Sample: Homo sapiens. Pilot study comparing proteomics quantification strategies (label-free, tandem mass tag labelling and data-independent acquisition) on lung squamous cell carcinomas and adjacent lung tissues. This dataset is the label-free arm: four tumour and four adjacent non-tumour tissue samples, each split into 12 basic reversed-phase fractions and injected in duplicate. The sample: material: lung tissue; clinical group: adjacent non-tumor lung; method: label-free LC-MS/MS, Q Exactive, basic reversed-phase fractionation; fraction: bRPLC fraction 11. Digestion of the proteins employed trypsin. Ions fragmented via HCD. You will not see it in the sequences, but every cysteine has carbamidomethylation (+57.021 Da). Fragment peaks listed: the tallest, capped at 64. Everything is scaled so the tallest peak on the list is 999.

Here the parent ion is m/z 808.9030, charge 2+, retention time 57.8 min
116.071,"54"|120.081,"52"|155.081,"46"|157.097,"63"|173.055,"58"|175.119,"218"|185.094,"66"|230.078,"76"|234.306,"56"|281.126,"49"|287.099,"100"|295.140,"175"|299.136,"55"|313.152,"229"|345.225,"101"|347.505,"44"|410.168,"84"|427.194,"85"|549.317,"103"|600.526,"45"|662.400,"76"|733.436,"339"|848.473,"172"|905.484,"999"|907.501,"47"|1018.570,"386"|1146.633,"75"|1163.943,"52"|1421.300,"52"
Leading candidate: (+43.01)-EGGPSQIGDALGFAVR
Confidence: high
Mods: carbamylation on the N-terminus | Calculated monoisotopic mass: 1615.7954 Da | Precursor error: -2.5 ppm | Matched intensity: 81% | Backbone bonds with an ion: 11 of 15 | Species: Homo sapiens | Measured neutral mass: 1615.791 Da | Order taken from the database: P4-S5, G8-D9, G12-F13, A14-V15
Peaks accounted for: immonium F at 120.081, internal-GP at 155.081, internal-PS-CO at 157.097, b1 at 173.055, y1 at 175.119, internal-PS at 185.094, b2 at 230.078, b3 at 287.099, internal-PSQ-H2O at 295.140, internal-GGPS at 299.136, internal-PSQ at 313.152, y3 at 345.225, y5 at 549.317, y6 at 662.400, y7 at 733.436, y9 at 905.484, y10 at 1018.570, y11 at 1146.633